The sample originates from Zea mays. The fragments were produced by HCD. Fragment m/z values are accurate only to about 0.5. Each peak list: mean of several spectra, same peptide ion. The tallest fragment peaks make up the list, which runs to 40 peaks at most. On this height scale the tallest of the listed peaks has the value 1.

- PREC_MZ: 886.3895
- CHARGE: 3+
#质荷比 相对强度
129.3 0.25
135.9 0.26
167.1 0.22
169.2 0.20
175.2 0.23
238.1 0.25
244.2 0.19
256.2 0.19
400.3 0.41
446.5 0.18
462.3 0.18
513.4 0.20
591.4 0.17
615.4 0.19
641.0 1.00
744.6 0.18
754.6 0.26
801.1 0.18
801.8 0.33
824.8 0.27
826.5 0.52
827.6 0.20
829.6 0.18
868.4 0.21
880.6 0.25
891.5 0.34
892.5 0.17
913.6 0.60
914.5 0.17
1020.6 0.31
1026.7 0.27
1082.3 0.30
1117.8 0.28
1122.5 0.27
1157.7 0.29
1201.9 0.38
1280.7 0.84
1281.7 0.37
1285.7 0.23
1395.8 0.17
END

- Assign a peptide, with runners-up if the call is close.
  PSAPAAGGNGGYDFDPYEHYESISR
Confidence in the match: almost certain

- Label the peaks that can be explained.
  y10++ = 641.0; y10 = 1280.7; y22++ = 1201.9; y10 iso1 = 1281.7; y7 = 891.5; y22+++ = 801.8; y8 = 1020.6; y19++ = 1082.3; y20++ = 1117.8; y6 = 754.6; b3-H2O = 238.1; parent-H2O+++ = 880.6; y1 = 175.2; b2-H2O = 167.1; b3 = 256.2; y2-H2O = 244.2; y7++ = 446.5; y13++ = 829.6; y4 = 462.3; y11 = 1395.8; y5 = 591.4; y7 iso1 = 892.5

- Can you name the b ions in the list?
  b3.